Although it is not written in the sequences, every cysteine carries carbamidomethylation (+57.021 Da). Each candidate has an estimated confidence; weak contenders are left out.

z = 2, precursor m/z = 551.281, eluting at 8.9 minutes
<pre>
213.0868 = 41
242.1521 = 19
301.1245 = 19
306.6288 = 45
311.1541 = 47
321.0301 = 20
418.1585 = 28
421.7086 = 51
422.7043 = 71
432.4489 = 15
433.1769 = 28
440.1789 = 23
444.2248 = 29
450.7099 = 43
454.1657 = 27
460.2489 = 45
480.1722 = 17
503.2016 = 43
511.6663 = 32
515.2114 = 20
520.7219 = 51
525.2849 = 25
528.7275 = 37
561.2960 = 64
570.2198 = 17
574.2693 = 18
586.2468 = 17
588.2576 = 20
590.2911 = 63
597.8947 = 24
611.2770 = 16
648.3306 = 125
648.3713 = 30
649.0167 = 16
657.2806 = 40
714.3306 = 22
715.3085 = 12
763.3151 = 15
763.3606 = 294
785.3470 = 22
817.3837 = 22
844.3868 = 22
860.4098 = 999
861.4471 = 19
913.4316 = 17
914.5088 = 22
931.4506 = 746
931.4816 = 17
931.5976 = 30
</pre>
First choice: AVAPDSTNAQK
Match probability: 99%
Other candidates: none in contention
Modified residues: none
Calculated monoisotopic mass: 1100.5462 Da
Bond coverage: 6 of 10
From protein: ABC transporter, periplasmic substrate-binding protein (BruAb2_0952, Q576V0)
Species: Brucella abortus
Precursor neutral mass: 1100.547 Da
Assigned peaks: [(213.0868, "int(PD)"), (242.1521, "b3"), (418.1585, "int(DSTN)"), (421.7086, "y8-18^2"), (460.2489, "y4"), (515.2114, "int(PDSTN)"), (561.2960, "y5"), (586.2468, "int(PDSTNA)"), (648.3306, "y6"), (763.3606, "y7"), (860.4098, "y8"), (913.4316, "y9-18"), (931.4506, "y9")]

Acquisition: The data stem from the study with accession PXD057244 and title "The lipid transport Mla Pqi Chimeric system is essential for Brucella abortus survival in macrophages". Sample species: Brucella abortus. Conditions of this sample: material: cell lysate; extract: Strep-tag affinity pull-down of MpcA (MagStrep XT beads). The proteins underwent trypsin digestion. Instrument = timsTOF Pro.